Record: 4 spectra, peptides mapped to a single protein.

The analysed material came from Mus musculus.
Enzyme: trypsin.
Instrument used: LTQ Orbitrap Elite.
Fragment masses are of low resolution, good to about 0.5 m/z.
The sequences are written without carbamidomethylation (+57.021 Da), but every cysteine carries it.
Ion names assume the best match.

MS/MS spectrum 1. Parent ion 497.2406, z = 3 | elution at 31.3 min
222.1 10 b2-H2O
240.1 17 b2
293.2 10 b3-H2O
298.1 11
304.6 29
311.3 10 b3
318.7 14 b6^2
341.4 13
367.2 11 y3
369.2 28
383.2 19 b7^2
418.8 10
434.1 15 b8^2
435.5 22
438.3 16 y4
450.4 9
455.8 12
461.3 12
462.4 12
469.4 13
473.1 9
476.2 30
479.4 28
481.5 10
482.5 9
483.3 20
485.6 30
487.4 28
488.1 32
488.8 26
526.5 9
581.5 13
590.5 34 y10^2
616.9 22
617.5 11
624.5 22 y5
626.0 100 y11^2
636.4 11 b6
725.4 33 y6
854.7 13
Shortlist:
* (-17.03)-QKASTHETWAYGK 99%

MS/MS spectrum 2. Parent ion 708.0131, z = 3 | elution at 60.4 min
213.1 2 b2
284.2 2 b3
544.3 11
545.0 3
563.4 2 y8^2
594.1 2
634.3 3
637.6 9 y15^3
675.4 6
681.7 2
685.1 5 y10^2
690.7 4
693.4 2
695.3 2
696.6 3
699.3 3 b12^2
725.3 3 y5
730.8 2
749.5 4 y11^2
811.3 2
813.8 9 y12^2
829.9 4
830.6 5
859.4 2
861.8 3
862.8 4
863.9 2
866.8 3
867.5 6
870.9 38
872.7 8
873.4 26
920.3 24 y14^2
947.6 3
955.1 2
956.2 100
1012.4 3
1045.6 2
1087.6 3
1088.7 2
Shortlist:
* VLAVNQENERLMEEYER 99%

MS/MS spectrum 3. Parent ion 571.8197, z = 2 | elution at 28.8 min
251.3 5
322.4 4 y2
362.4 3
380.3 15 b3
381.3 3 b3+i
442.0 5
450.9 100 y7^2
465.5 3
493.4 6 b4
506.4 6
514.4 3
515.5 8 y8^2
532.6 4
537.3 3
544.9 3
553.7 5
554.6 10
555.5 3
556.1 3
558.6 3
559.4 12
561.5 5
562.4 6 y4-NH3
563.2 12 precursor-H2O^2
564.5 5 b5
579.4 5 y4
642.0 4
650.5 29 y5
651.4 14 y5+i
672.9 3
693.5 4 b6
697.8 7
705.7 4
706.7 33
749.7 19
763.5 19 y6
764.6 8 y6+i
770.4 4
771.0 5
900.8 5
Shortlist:
* LEHLAEKFR 99%

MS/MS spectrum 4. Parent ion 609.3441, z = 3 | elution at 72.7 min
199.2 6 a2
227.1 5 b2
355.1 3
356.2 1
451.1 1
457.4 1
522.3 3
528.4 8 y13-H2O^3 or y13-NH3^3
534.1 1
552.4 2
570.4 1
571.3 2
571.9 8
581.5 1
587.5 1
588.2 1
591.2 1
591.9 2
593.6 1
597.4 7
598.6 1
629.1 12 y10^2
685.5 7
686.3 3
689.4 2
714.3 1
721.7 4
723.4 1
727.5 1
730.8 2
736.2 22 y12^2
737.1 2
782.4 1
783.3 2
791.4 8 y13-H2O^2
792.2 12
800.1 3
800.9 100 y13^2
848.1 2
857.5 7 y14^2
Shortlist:
* LLETIDQLHLEFAKR 99%

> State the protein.
Alpha-actinin-2 (Actn2, Q9JI91).

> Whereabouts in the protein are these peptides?
VLAVNQENERLMEEYER (272-288), LEHLAEKFR (399-407), QKASTHETWAYGK (408-420), LLETIDQLHLEFAKR (510-524).

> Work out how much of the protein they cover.
The coverage comes to 54 of 894 residues, or 6%.